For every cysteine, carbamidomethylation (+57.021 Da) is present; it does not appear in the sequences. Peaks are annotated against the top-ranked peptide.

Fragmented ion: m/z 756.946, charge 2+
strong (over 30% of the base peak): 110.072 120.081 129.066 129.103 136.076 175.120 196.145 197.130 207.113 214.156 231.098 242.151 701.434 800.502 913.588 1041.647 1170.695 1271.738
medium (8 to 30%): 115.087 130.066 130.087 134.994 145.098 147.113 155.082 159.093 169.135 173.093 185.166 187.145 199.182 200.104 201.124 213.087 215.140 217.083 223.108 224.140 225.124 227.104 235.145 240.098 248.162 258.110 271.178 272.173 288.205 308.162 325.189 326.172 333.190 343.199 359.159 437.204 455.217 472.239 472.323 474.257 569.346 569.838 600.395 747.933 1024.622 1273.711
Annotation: y1 = 175.120 | y2 = 288.205 | y4 = 472.323 | y6 = 701.434 | y7 = 800.502 | y8 = 913.588 | y9 = 1041.647 | y10 = 1170.695 | y11 = 1271.738 | b2 = 242.151 | b3 = 343.199 | b4 = 472.239 | y2-NH3 = 271.178 | y9-NH3 = 1024.622 | b2-H2O = 224.140 | b2-NH3 = 225.124 | b3-H2O = 325.189 | b3-NH3 = 326.172 | b4-NH3 = 455.217 | a2 = 214.156 | precursor-H2O(2+) = 747.933 | IT-CO internal = 187.145 | IT-H2O internal = 197.130 | QA internal = 200.104 | VT internal = 201.124 | TE-H2O internal = 213.087 | IT internal = 215.140 | TE internal = 231.098 | EQ-H2O internal = 240.098 | EQ internal = 258.110 | TEQ internal = 359.159
Putative peptide: QITEQLVTQAILR
Chance of being right: 0.99
Calculated monoisotopic mass: 1511.8671 Da | Bonds covered: 9 of 12 | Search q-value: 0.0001 | Measured neutral mass: 1511.877 Da | Stretches of unproven order: Q1-I2, T8-Q9, A10-I11

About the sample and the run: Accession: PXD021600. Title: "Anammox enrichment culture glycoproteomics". Species in the dataset: Candidatus Kuenenia stuttgartensis and Candidatus Brocadia sapporoensis. Experimental condition: material: enrichment culture biomass. Enzyme used for proteolysis: trypsin. Acquisition details: instrument Q Exactive, fragmentation HCD.